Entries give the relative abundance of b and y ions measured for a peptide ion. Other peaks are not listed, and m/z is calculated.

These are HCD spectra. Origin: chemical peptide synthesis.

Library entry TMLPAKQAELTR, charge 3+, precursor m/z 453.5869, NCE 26
175.119;0.030 [y1]  233.095;0.310 [b2]  276.167;0.020 [y2]  346.180;0.030 [b3]
389.251;0.050 [y3]  423.246;0.120 [y7(2+)]  458.764;0.070 [y8(2+)]  507.291;1.000 [y9(2+)]
518.293;0.030 [y4]  563.833;0.540 [y10(2+)]  589.330;0.100 [y5]  629.353;0.030 [y11(2+)]
717.389;0.140 [y6]  845.484;0.060 [y7]  916.521;0.060 [y8]  1013.574;0.020 [y9]

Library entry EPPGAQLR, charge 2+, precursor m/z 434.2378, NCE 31
175.119;0.060 [y1]  227.103;0.020 [b2]  288.203;0.040 [y2]  321.190;0.360 [y6(2+)]
369.716;0.060 [y7(2+)]  416.262;0.070 [y3]  487.299;0.090 [y4]  544.320;0.400 [y5]
641.373;1.000 [y6]

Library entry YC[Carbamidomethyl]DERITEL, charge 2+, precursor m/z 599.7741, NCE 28
132.102;0.150 [y1]  261.145;0.060 [y2]  324.101;0.270 [b2]  469.705;0.060 [b7(2+)]
534.227;0.130 [b8(2+)]  631.377;0.070 [y5]  724.272;0.090 [b5]  760.420;0.170 [y6]
837.356;0.120 [b6]  875.447;1.000 [y7]  938.404;0.250 [b7]  1035.478;0.560 [y8]
1067.446;0.180 [b8]

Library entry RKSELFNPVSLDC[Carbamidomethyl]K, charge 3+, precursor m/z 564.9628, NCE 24
307.143;0.355 [y2]  381.219;0.161 [b6(2+)]  409.707;1.000 [y7(2+)]  422.170;0.097 [y3]
438.240;0.290 [b7(2+)]  466.729;0.226 [y8(2+)]  486.767;0.387 [b8(2+)]  501.278;0.065 [b4]
535.254;0.097 [y4]  536.301;0.387 [b9(2+)]  579.817;0.065 [b10(2+)]  614.362;0.097 [b5]
622.286;0.871 [y5]  693.872;0.226 [b12(2+)]  721.355;0.161 [y6]  761.430;0.194 [b6]
818.408;0.871 [y7]  875.473;0.323 [b7]  932.451;0.097 [y8]

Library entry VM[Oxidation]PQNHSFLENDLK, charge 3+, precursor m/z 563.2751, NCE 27
147.113;0.040 [y1]  247.111;0.280 [b2]  260.197;0.130 [y2]  489.267;0.020 [y4]
608.801;0.020 [y10(2+)]  618.309;0.020 [y5]  672.831;0.020 [y11(2+)]  721.357;1.000 [y12(2+)]
731.393;0.020 [y6]  794.875;0.040 [y13(2+)]  878.462;0.020 [y7]  965.494;0.030 [y8]
1216.596;0.020 [y10]

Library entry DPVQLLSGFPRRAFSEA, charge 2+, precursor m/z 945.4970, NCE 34
213.087;0.040 [b2]  312.155;0.040 [b3]  440.214;0.060 [b4]  553.298;0.050 [b5]
666.382;0.020 [b6]  680.336;0.020 [y6]  789.923;0.020 [y14(2+)]  839.457;0.020 [y15(2+)]
887.984;1.000 [y16(2+)]  900.973;0.030 [b16(2+)]

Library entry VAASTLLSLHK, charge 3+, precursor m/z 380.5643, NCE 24
147.113;0.140 [y1]  171.113;0.400 [b2]  242.150;0.070 [b3]  242.648;0.050 [y4(2+)]
284.172;0.300 [y2]  299.190;0.080 [y5(2+)]  329.182;0.020 [b4]  355.732;0.090 [y6(2+)]
397.256;0.320 [y3]  406.255;0.250 [y7(2+)]  430.230;0.050 [b5]  449.771;0.520 [y8(2+)]
484.288;0.920 [y4]  485.290;0.810 [y9(2+)]  520.809;0.540 [y10(2+)]  543.314;0.050 [b6]
597.372;1.000 [y5]  710.456;0.480 [y6]  811.504;0.330 [y7]  898.536;0.380 [y8]
969.573;0.020 [y9]

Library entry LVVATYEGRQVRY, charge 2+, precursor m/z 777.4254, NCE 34
182.081;0.020 [y1]  213.160;1.000 [b2]  312.228;0.280 [b3]  338.182;0.050 [y2]
383.265;0.070 [b4]  389.720;0.210 [y6(2+)]  437.251;0.040 [y3]  454.241;0.030 [y7(2+)]
484.313;0.020 [b5]  535.773;0.040 [y8(2+)]  565.309;0.100 [y4]  586.296;0.050 [y9(2+)]
621.815;0.080 [y10(2+)]  671.349;0.170 [y11(2+)]  686.888;0.230 [b12(2+)]  720.883;0.090 [y12(2+)]
778.432;0.070 [y6]  907.474;0.040 [y7]  989.541;0.040 [b9]  1070.538;0.030 [y8]
1117.600;0.020 [b10]  1171.585;0.040 [y9]  1216.668;0.040 [b11]  1242.623;0.060 [y10]
1341.691;0.040 [y11]

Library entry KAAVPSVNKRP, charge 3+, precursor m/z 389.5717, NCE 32
116.071;0.060 [y1]  200.139;0.020 [b2]  257.658;0.060 [y4(2+)]  271.176;0.030 [b3]
272.172;0.080 [y2]  307.193;0.050 [y5(2+)]  350.709;0.100 [y6(2+)]  370.245;0.350 [b4]
384.224;0.100 [b8(2+)]  399.235;1.000 [y7(2+)]  448.769;0.090 [y8(2+)]  467.298;0.010 [b5]
484.288;0.030 [y9(2+)]  514.310;0.640 [y4]  519.806;0.090 [y10(2+)]  554.330;0.150 [b6]
613.378;0.190 [y5]  653.398;0.010 [b7]  700.410;0.280 [y6]  797.463;0.480 [y7]
896.531;0.020 [y8]

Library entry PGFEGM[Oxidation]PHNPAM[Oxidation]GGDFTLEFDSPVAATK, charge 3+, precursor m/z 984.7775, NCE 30
147.113;0.180 [y1]  155.081;0.400 [b2]  248.160;0.320 [y2]  302.150;0.310 [b3]
319.198;0.320 [y3]  390.235;0.480 [y4]  431.193;0.270 [b4]  488.214;0.060 [b5]
492.206;0.530 [b9(2+)]  576.251;0.330 [b11(2+)]  586.356;0.650 [y6]  635.249;0.300 [b6]
649.768;0.170 [b12(2+)]  673.388;0.680 [y7]  678.279;0.070 [b13(2+)]  732.302;0.410 [b7]
764.303;0.570 [b15(2+)]  788.415;0.530 [y8]  837.837;0.190 [b16(2+)]  869.361;0.290 [b8]
888.361;0.240 [b17(2+)]  935.483;0.880 [y9]  983.404;0.600 [b9]  985.464;0.820 [y19(2+)]
1009.425;0.100 [b19(2+)]  1042.486;0.080 [y20(2+)]  1064.526;1.000 [y10]  1159.542;0.080 [y22(2+)]
1177.610;0.690 [y11]  1278.658;0.470 [y12]  1425.726;0.110 [y13]

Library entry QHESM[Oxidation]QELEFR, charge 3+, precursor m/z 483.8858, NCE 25
175.119;0.070 [y1]  266.125;0.040 [b2]  282.661;0.070 [y4(2+)]  315.121;0.140 [b5(2+)]
322.187;0.360 [y2]  379.150;0.100 [b6(2+)]  395.167;0.010 [b3]  411.211;0.030 [y6(2+)]
443.672;0.140 [b7(2+)]  451.230;0.580 [y3]  482.199;0.100 [b4]  484.729;0.010 [y7(2+)]
564.314;1.000 [y4]  629.235;0.200 [b5]  693.357;0.320 [y5]  757.293;0.130 [b6]
821.415;0.150 [y6]  886.336;0.080 [b7]

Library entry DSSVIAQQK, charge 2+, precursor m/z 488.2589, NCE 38
147.113;0.960 [y1]  203.066;0.190 [b2]  275.171;0.330 [y2]  403.230;0.150 [y3]
474.267;1.000 [y4]  587.351;0.790 [y5]  686.420;0.130 [y6]  773.452;0.230 [y7]

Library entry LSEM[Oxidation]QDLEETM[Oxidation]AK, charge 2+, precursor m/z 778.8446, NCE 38
147.113;0.480 [y1]  201.123;0.470 [b2]  218.150;0.610 [y2]  330.166;0.410 [b3]
365.185;0.810 [y3]  466.233;1.000 [y4]  477.201;0.180 [b4]  595.276;0.840 [y5]
614.265;0.070 [y10(2+)]  724.318;0.980 [y6]  837.402;0.740 [y7]  952.429;0.700 [y8]
1080.488;0.350 [y9]  1227.523;0.070 [y10]